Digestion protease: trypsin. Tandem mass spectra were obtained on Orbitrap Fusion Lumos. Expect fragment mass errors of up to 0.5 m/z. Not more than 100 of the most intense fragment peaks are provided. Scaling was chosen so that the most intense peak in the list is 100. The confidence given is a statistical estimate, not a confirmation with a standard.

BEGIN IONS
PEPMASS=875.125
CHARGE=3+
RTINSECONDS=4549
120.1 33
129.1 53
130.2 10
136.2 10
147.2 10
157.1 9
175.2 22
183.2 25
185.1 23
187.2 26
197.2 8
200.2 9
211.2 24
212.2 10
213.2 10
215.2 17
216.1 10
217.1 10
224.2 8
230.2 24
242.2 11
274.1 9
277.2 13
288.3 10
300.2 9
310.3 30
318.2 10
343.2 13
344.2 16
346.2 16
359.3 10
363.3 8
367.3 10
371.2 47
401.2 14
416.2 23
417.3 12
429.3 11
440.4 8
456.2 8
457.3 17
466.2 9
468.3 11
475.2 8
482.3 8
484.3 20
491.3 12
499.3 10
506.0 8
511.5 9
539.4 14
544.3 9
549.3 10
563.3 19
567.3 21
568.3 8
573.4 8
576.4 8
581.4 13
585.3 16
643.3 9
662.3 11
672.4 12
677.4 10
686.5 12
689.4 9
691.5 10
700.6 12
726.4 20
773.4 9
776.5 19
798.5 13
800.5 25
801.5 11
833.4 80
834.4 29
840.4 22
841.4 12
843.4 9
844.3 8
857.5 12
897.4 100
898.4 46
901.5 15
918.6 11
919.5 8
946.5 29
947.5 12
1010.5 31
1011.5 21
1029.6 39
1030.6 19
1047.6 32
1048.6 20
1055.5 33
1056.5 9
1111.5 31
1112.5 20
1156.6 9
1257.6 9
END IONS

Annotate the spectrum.
immonium F at 120.1 | immonium Y at 136.2 | y1-H2O at 157.1 | y1 at 175.2 | b2 at 230.2 | y2 at 288.3 | y3 at 359.3 | y4 at 416.2 | b4 at 440.4 | b5 at 539.4 | y5 at 563.3 | y12++ at 677.4 | b6 at 686.5 | b14++ at 700.6 | y6 at 726.4 | b7 at 773.4 | y7 at 840.4 | y7 isotope at 841.4 | y8 at 897.4 | y8 isotope at 898.4 | b9 at 901.5 | y9 at 1010.5 | b10 at 1029.6 | b10 isotope at 1030.6 | y10 at 1111.5 | y10 isotope at 1112.5

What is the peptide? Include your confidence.
TKPIVFSGAQPSGELTIGNYM[Oxidation]GALR (prob. 0.99)

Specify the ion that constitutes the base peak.
The annotation at m/z 897.4 is y8, which stands for the last 8 residues (GNYMGALR), charge 1+.

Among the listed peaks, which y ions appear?
y1, y2, y3, y4, y5, y6, y7, y8, y9, y10 and y12.

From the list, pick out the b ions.
b2, b4, b5, b6, b7, b9, b10 and b14.